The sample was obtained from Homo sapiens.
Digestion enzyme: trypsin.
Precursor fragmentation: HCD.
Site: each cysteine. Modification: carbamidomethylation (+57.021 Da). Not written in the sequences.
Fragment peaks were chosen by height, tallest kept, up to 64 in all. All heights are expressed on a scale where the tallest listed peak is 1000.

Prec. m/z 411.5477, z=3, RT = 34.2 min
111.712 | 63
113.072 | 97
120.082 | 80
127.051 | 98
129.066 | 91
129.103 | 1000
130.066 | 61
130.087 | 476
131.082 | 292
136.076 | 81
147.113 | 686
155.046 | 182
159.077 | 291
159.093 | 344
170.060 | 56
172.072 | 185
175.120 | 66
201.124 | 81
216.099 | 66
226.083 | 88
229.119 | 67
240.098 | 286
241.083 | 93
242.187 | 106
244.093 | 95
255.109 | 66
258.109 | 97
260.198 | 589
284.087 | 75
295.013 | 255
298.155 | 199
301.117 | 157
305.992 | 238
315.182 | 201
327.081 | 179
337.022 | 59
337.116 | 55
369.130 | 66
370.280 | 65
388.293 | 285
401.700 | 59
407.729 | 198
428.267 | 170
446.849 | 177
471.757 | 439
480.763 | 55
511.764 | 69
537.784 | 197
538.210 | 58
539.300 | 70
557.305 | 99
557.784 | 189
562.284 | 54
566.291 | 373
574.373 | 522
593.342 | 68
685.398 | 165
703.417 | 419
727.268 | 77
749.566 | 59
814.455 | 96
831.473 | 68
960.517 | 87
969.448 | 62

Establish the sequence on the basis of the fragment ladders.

Given a precursor m/z of 411.5477 and a charge of 3+, the neutral mass equals 1231.621 Da.

Take water plus a proton (19.018) as the start and read the y series from the C-terminus:
y1 147.113: +128.095 = K
y2 260.198: +113.085 = L/I
y3 388.293: +128.095 = K
y4 574.373: +186.080 = W
y5 703.417: +129.044 = E
y6 831.473: +128.056 = Q
y7 960.517: +129.044 = E
MH+ - last y ion: 272.11 = an unresolved gap

Putting the steps together: [gap 272.11]EQEWKLK. This is not a full sequence. I and L are not distinguished.

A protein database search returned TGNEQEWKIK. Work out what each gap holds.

272.11: TGN, 272.112 by calculation
The peptide's calculated mass is 1231.620 Da.

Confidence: high
Marked peaks: 129.103 -> y1-H2O | 147.113 -> y1 | 260.198 -> y2 | 574.373 -> y4 | 130.087 -> y1-NH3 | 471.757 -> y7-H2O++ | 703.417 -> y5 | 566.291 -> y9++ | 159.093 -> W immonium | 131.082 -> a2 | 159.077 -> b2 | 240.098 -> EQ-H2O internal | 388.293 -> y3 | 315.182 -> WK internal | 407.729 -> y6-NH3++ | 537.784 -> y8++ | 557.784 -> y9-NH3++ | 172.072 -> GN internal | 428.267 -> WKI internal | 685.398 -> y5-H2O | 301.117 -> GNE internal | 242.187 -> y2-H2O | 258.109 -> EQ internal | 814.455 -> y6-NH3 | 244.093 -> NE internal | 226.083 -> NE-H2O internal | 960.517 -> y7 | 831.473 -> y6 | 216.099 -> NE-CO internal | 255.109 -> b3-H2O | 370.280 -> y3-H2O | 480.763 -> y7++